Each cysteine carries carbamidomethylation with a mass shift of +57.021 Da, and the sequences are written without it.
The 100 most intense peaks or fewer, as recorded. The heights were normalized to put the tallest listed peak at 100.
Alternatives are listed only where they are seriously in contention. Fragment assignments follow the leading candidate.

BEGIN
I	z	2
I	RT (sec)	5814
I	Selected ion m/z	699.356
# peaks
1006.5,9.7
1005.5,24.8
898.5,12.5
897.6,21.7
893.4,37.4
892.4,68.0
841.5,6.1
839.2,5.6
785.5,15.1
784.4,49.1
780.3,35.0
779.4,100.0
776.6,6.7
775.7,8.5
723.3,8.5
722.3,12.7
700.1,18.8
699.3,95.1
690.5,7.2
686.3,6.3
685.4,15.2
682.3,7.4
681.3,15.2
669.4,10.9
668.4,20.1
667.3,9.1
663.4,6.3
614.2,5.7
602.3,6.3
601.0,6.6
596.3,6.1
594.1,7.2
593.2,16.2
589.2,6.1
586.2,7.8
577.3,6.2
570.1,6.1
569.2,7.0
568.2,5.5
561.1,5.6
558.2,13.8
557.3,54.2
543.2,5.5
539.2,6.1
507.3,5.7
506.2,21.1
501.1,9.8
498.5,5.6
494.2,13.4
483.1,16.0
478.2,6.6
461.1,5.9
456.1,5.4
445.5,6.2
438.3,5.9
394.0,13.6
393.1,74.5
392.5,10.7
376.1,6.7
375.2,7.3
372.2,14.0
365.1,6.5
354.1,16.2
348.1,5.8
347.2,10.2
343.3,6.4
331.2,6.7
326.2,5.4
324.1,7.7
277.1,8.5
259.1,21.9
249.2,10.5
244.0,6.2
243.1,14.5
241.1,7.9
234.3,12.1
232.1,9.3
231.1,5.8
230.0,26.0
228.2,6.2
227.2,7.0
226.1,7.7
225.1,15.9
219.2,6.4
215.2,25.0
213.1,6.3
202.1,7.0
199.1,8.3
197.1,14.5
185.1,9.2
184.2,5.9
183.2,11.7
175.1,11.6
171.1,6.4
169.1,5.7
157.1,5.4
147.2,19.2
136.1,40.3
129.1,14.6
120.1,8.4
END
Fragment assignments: 175.1 (y1) | 232.1 (y2) | 331.2 (y3) | 494.2 (y4) | 593.2 (y5) | 722.3 (y6) | 779.4 (y7) | 892.4 (y8) | 1005.5 (y9) | 230.0 (b2) | 393.1 (b3) | 506.2 (b4) | 157.1 (y1-H2O) | 213.1 (b2-NH3) | 375.2 (b3-H2O) | 602.3 (b5-NH3) | 202.1 (a2) | 365.1 (a3) | 478.2 (a4) | 136.1 (imm Y) | 394.0 (b3 isotope) | 507.3 (b4 isotope) | 594.1 (y5 isotope) | 780.3 (y7 isotope) | 893.4 (y8 isotope) | 1006.5 (y9 isotope)
Assignment: NDYLIGEVYVGR (confidence 0.99)
Chemical formula: C63H96N16O20
Calculated monoisotopic mass: 1396.6987 Da
Bond coverage: 10 of 11
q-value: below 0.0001
Protein's organism: Mus musculus
Precursor neutral mass: 1396.697 Da

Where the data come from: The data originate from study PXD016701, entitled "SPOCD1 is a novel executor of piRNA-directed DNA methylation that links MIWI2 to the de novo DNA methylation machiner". Species sampled: Mus musculus. The study asks how the piRNA-guided protein MIWI2 directs de novo DNA methylation of young transposable elements in male foetal germ cells. Anti-HA affinity purifications from foetal testes of mice carrying HA-tagged SPOCD1 were compared with the same purification from wild-type testes to find SPOCD1-associated proteins, with lysates treated with benzonase. Sample conditions: material: foetal testis; time: embryonic day 16.5; genotype: Spocd1 HA-tagged (Spocd1HA/+); treatment: benzonase; extract: anti-HA immunoprecipitation. The digesting enzyme was trypsin. Peptides were fragmented with HCD and the spectra were recorded on Orbitrap Fusion Lumos. Fragments were measured at unit resolution, so match them within 0.5 m/z.